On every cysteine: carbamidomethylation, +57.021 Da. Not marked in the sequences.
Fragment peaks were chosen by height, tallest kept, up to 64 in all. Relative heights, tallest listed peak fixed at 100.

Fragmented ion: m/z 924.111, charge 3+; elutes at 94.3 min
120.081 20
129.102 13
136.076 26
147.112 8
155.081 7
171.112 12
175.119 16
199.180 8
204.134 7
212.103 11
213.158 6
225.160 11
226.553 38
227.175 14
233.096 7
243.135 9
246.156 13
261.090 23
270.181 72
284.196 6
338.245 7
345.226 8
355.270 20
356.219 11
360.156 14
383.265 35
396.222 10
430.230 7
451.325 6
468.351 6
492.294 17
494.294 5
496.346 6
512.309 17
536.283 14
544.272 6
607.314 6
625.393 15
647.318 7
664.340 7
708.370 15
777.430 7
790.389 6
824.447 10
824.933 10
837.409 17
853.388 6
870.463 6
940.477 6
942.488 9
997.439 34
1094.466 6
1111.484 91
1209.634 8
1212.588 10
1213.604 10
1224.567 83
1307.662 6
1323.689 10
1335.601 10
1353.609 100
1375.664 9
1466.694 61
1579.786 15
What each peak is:
147.11 → y1 +K
204.13 → y2 +G
536.28 → y5 +GFQ
664.34 → y6 +Q
777.43 → y7 +L
940.48 → y8 +Y
1212.59 → y11 +TGN
1375.66 → y12 +Y
261.09 → b2 +ME
360.16 → b3 +V
853.39 → b7
129.10 → y1-H2O
647.32 → y6-NH3
233.10 → a2
120.08 → imm(F)
136.08 → imm(Y)
Best match: MEVYTTQPGLQFYTGNYLQGFQGK
Confidence: 0.90
Molecular formula: C127H184N30O38S; Calculated monoisotopic mass: 2769.3109 Da; Share of listed intensity explained: 17%; Measured neutral mass: 2769.311 Da
Another precursor seems to contribute: IGVLLELNCETDFVAR, 2+, precursor 924.98. Ions: b2 171.11, y1 175.12, y2 246.16, b3 270.18, y3 345.23, b4 383.27, y4 492.29, b5 496.35, b6 625.39, y6 708.37, y7 837.41, y8 997.44, y9 1111.48, y10 1224.57, y11 1353.61, y12 1466.69, y13 1579.79

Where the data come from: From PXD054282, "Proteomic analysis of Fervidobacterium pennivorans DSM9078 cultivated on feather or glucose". The analysed material came from Fervidobacterium pennivorans DSM 9078. The sample: strain: DSM 9078; genome: CP003260. Protein digestion was performed with trypsin. Spectra were acquired on Orbitrap Exploris 480.